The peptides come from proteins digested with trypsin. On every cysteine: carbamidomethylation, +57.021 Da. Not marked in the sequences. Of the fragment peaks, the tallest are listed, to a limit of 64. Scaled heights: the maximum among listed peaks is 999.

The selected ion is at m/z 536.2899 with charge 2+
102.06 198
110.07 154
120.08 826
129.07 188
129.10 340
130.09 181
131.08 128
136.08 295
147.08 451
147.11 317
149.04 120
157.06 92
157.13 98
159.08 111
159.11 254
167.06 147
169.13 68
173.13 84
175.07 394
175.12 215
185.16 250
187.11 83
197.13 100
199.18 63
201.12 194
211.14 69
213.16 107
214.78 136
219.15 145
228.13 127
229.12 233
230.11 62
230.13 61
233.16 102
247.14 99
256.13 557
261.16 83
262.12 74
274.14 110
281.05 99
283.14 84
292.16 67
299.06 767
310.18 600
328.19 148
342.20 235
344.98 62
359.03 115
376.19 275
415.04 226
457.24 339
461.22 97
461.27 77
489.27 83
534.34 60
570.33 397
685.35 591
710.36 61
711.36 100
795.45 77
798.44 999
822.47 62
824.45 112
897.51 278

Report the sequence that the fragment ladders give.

Since the precursor at m/z 536.2899 has charge 2+, its neutral mass is 1070.565 Da.

y ions in order from the C-terminus, measured from water plus a proton (19.018):
y1 147.11: +128.09 = K
y2 310.18: +163.07 = Y
y3 457.24: +147.06 = F
y4 570.33: +113.09 = L/I
y5 685.35: +115.02 = D
y6 798.44: +113.09 = L/I
y7 897.51: +99.07 = V
Interval from the last y ion to the full peptide (MH+): 174.06 = maybe S + S

b series, N-terminal end first, starting from the mass of a proton (1.007):
b2 175.07: +174.06 = maybe S + S
b3 274.14: +99.07 = V

Result: [174.06]VLDLFYK, incomplete where a mass is shown. Leu and Ile weigh the same, so both are written L.

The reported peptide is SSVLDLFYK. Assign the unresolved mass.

SS weighs 174.064, for the gap of 174.06.
Calculated mass 1070.565 Da; observed 1070.565 Da.

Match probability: 0.99
Ion assignments: 147.11 y1; 310.18 y2; 457.24 y3; 570.33 y4; 685.35 y5; 798.44 y6; 897.51 y7; 175.07 b2; 274.14 b3; 129.10 y1-H2O; 130.09 y1-NH3; 292.16 y2-H2O; 157.06 b2-H2O; 256.13 b3-H2O; 147.08 a2; 159.11 internal SV-CO; 185.16 internal VL-CO; 187.11 internal SV; 201.12 internal LD-CO; 213.16 internal VL; 229.12 internal LD; 233.16 internal LF-CO; 261.16 internal LF; 328.19 internal VLD; 342.20 internal LDL; 376.19 internal DLF; 489.27 internal LDLF; 120.08 Imm-F; 136.08 Imm-Y